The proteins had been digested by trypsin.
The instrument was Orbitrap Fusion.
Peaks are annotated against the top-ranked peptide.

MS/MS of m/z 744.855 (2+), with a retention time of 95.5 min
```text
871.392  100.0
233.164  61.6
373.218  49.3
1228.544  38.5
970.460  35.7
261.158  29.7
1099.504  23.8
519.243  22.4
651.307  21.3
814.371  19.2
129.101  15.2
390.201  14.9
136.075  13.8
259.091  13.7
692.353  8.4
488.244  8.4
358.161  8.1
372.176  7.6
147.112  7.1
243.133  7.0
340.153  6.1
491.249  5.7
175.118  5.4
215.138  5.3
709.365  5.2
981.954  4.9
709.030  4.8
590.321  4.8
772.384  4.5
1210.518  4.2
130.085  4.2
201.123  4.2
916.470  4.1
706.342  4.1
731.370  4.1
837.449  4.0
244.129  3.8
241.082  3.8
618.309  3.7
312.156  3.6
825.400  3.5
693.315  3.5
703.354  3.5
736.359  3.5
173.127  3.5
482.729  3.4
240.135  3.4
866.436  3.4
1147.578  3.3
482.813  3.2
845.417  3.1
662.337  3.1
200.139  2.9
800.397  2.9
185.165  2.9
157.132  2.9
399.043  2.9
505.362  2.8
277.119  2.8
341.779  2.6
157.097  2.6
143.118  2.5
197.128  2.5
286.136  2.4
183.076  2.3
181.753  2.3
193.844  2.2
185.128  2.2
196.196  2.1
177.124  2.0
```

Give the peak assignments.
y1 +R (175.118) | y3 +PT (373.218) | y4 +D (488.244) | y5 +Y (651.307) | y6 +Y (814.371) | y7 +G (871.392) | y8 +V (970.460) | y9 +E (1099.504) | y10 +E (1228.544) | b2 +FI (261.158) | b3 +E (390.201) | b4 +E (519.243) | b5 +V (618.309) | a2 (233.164) | a4 (491.249) | int(VG-CO) (129.101) | int(VG) (157.097) | int(IE-CO) (215.138) | int(EE-H2O) (241.082) | int(IE) (243.133) | int(EE) (259.091) | int(EEV) (358.161) | int(IEE) (372.176) | imm Y (136.075)

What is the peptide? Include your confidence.
1. FIEEVGYYDPTR	0.99

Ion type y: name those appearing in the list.
y1, y3, y4, y5, y6, y7, y8, y9 and y10.

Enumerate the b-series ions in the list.
b2, b3, b4 and b5.

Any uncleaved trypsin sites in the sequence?
No site was missed.

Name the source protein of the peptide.
Small ribosomal subunit protein bS16 (rpsP, A0ABV1D4X3, Enterocloster hominis), residues 33 to 44.